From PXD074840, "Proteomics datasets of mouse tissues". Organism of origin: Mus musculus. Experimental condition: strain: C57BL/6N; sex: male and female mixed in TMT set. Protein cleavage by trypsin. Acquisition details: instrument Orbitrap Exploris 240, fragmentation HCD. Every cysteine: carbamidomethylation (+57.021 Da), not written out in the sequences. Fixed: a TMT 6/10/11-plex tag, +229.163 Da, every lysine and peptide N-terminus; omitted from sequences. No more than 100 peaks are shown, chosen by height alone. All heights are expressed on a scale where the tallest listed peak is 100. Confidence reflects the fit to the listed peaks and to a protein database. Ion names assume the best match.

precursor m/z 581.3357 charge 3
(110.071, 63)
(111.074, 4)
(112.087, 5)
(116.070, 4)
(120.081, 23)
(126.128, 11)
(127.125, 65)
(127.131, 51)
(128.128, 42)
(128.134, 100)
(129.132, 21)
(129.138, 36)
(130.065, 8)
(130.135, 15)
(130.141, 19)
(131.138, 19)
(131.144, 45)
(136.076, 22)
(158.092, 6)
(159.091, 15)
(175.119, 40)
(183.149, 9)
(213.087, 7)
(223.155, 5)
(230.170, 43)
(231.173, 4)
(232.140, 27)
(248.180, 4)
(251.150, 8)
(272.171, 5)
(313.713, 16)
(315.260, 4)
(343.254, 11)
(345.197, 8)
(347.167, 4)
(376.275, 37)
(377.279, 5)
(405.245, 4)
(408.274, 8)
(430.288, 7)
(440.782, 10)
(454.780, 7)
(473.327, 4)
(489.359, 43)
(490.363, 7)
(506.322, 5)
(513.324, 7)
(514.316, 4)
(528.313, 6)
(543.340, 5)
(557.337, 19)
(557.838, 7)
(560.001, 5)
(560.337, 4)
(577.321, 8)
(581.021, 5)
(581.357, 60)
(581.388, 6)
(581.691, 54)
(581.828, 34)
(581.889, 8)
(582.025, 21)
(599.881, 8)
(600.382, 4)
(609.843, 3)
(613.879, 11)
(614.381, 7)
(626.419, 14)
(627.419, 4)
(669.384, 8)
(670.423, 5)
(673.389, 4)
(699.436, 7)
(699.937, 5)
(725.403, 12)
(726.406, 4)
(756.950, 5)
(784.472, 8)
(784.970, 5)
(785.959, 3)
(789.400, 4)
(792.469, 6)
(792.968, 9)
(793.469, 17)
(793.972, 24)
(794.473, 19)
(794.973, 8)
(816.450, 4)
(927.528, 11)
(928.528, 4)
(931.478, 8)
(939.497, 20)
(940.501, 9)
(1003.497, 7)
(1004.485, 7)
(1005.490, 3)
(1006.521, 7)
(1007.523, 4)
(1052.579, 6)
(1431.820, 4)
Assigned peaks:
y1: 376.275
y2: 489.359
y3: 626.419
y3 2+: 313.713
b1: 343.254
b2: 430.288
b3: 577.321
b5: 789.400
b7: 1003.497
b3-CH4SO: 513.324
b5-CH4SO: 725.403
b7-CH4SO: 939.497
b8-CH4SO: 1052.579
a1: 315.260
parent-CH4SO 3+: 560.001
immonium H: 110.071
cleaved tag: 230.170
reporter ion: 126.128
reporter ion: 127.125
reporter ion: 127.131
reporter ion: 128.128
reporter ion: 128.134
reporter ion: 129.132
reporter ion: 129.138
reporter ion: 130.135
reporter ion: 130.141
reporter ion: 131.138
reporter ion: 131.144
immonium H 13C: 111.074
cleaved tag 13C: 231.173
y1 13C: 377.279
y2 13C: 490.363
parent-CH4SO 3+ 13C: 560.337
y3 13C: 627.419
b5-CH4SO 13C: 726.406
b7-CH4SO 13C: 940.501
Proposed sequence: ISM[Oxidation]PDVDLHIK (50%) / ISM[Oxidation]PDVDLHLK (50%)
These differ only by I and L, which have the same mass.
Measured neutral mass: 1740.985 Da